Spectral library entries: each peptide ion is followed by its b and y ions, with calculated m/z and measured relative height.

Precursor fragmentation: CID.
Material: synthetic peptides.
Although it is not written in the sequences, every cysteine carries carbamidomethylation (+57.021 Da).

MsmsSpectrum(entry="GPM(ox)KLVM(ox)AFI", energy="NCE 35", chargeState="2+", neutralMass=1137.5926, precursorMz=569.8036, Mz=[279.170, 302.117, 350.207, 395.204, 430.212, 497.243, 504.256, 541.293, 543.296, 596.311, 642.364, 789.400, 837.490, 860.437, 1007.505], intensity=[7, 1, 3, 1, 17, 13, 100, 2, 6, 2, 16, 12, 2, 14, 5], annotation=["y2+", "b3+", "y3+", "b7++", "b4+", "y4+", "b9++", "y9++", "b5+", "y5+", "b6+", "b7+", "y7+", "b8+", "b9+"])

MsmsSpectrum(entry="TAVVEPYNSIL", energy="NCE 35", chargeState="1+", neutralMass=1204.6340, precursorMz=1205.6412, Mz=[500.271, 597.324, 706.377, 760.388, 835.420, 874.430, 934.488, 961.463, 1033.556, 1074.547, 1104.594], intensity=[3, 2, 100, 8, 26, 14, 16, 32, 11, 88, 1], annotation=["b5+", "b6+", "y6+", "b7+", "y7+", "b8+", "y8+", "b9+", "y9+", "b10+", "y10+"])

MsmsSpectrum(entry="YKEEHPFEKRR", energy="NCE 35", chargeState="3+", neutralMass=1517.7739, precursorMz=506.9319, Mz=[175.119, 230.161, 275.629, 292.166, 416.743, 421.208, 459.315, 466.219, 485.272, 549.794, 550.251, 614.315, 672.838, 678.363, 687.310, 1060.473], intensity=[3, 5, 3, 8, 11, 5, 1, 1, 30, 16, 13, 100, 7, 18, 8, 2], annotation=["y1+", "y3++", "b4++", "b2+", "y6++", "b3+", "y3+", "b7++", "y7++", "y8++", "b4+", "y9++", "b10++", "y10++", "b5+", "b8+"])